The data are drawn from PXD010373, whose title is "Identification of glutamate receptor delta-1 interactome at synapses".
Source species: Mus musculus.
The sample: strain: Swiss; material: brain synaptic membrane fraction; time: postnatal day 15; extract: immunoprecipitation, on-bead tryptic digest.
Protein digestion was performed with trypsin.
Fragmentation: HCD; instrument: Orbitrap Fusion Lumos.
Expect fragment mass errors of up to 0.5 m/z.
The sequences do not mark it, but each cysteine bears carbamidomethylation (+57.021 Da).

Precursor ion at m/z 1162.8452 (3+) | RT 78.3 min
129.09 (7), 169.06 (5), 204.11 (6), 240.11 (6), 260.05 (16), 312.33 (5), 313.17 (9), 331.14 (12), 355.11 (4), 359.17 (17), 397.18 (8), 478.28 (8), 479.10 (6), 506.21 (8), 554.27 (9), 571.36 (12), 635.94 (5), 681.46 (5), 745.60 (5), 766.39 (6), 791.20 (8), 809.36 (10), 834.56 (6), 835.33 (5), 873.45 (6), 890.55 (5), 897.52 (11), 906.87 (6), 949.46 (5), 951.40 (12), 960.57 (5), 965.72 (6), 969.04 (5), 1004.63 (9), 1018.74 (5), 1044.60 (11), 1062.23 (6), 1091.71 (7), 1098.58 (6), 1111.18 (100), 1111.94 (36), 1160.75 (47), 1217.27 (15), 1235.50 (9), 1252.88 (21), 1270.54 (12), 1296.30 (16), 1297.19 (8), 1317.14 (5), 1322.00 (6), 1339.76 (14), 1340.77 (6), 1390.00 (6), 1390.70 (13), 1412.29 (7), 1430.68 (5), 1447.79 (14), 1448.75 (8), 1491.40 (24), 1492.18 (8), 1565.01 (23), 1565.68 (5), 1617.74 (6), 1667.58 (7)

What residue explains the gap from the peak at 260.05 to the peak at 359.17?
A difference of 99.12 is observed; it matches valine (V), residue mass 99.07.

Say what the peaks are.
y1-H2O = 129.09; b3 = 260.05; a4 = 331.14; b4 = 359.17; a5 = 478.28; b5 = 506.21; y11^2 = 635.94; b8 = 809.36; y15^2 = 834.56; y8 = 897.52; y9 = 1044.60; y20^2 = 1111.18; y21^2 = 1160.75; y22^2 = 1217.27; y23^2 = 1252.88; y11 = 1270.54; y24^2 = 1296.30; y25^2 = 1339.76; y26^2 = 1390.00; y27^2 = 1447.79; y28^2 = 1491.40; y29^2 = 1565.01; y15 = 1667.58

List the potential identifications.
* SDGVFSDTSSAIVPSTHMPDANPEFSSGEMQMK: 0.99

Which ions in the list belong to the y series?
y8, y9, y11, y15, y20, y21, y22, y23, y24, y25, y26, y27, y28 and y29.

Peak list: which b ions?
b3, b4, b5 and b8.